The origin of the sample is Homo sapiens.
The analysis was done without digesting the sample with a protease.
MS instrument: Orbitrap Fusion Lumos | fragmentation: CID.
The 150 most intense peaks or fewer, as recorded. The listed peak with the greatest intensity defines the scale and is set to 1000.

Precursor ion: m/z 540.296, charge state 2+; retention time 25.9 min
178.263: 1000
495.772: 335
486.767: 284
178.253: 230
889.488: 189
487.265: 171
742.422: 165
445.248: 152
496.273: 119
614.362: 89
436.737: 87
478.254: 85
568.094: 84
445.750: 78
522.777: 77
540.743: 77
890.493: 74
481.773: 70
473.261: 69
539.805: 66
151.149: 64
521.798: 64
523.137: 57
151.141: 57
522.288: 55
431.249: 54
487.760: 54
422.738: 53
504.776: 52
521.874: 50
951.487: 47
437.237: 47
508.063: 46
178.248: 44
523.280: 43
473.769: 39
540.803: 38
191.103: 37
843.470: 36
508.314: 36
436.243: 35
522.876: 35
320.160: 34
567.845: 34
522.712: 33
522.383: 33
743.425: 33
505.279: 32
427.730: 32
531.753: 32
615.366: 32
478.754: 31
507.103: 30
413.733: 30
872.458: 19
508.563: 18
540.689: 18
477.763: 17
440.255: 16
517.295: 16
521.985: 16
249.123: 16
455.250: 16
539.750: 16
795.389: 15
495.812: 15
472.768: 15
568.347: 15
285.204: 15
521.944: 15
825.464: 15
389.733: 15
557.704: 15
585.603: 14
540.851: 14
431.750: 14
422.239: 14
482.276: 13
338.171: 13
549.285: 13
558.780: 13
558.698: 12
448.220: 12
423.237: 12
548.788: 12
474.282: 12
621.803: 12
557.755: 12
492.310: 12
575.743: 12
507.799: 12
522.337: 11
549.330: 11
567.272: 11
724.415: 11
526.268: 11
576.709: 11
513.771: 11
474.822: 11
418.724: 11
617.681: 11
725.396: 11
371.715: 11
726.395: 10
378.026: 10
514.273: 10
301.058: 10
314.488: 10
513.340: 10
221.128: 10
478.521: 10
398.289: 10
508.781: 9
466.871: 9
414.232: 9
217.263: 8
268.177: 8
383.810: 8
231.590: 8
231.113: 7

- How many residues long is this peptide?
  9 residues long.

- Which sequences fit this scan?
  KRISEQFTA, probability 99%

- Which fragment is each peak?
  - 191.103: y2
- 338.171: y3
- 795.389: y7
- 951.487: y8
- 285.204: b2
- 398.289: b3
- 614.362: b5
- 742.422: b6
- 371.715: b6^2
- 889.488: b7
- 445.248: b7^2
- 495.772: b8^2
- 320.160: y3-18
- 448.220: y4-18
- 268.177: b2-17
- 724.415: b6-18
- 725.396: b6-17
- 872.458: b7-17
- 436.243: b7-18^2
- 436.737: b7-17^2
- 486.767: b8-18^2
- 437.237: b7-17^2 isotope
- 445.750: b7^2 isotope
- 487.265: b8-18^2 isotope
- 496.273: b8^2 isotope
- 615.366: b5 isotope
- 743.425: b6 isotope
- 890.493: b7 isotope

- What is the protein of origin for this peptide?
  Tubulin beta-3 chain (TUBB3, Q13509), residues 379 to 387 (other genes whose proteins hold it: 5).

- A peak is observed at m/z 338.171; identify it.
  The peak at m/z 338.171 is assigned to y3, which represents the last 3 residues (FTA), charge 1+.